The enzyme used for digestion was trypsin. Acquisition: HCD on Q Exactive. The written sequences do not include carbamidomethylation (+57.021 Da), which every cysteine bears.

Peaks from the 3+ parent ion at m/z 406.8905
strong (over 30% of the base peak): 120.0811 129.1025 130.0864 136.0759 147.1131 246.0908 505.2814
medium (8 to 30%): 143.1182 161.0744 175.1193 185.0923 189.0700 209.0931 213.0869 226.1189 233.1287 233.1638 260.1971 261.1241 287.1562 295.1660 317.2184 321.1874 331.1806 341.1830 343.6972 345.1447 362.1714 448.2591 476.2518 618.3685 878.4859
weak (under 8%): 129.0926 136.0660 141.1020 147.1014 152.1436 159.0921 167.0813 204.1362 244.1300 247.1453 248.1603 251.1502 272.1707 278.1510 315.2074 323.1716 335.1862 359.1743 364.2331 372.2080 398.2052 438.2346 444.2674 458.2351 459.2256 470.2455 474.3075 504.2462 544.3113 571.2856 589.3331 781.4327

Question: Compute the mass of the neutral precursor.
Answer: The neutral mass is 1217.650 Da, from (m/z − 1.00728) × 3.

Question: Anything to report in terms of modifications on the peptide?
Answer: No modification to report.

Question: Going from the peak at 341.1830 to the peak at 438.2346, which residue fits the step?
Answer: With a residue mass of 97.0528, proline (P) matches the gap of 97.0516.

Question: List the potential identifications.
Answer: PDKPYLGMGLK, probability 99%

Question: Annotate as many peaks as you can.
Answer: y1 (147.11), y2 (260.20), y3 (317.22), y4 (448.26), y5 (505.28), y6 (618.37), y7 (781.43), y8 (878.49), b2 (213.09), b3 (341.18), b4 (438.23), y1-H2O (129.10), y1-NH3 (130.09), b3-H2O (323.17), a2 (185.09), GMG internal (246.09), LGMG internal (359.17), DKPY internal (504.25), imm(Y) (136.08)

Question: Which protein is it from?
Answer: Major outer sheath protein (TDE_0405, F7IWF6), residues 321 to 331.

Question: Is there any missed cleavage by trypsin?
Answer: The peptide contains none.

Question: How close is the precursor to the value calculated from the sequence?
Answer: m/z calculated: 406.8899. Resulting error: +1.5 ppm.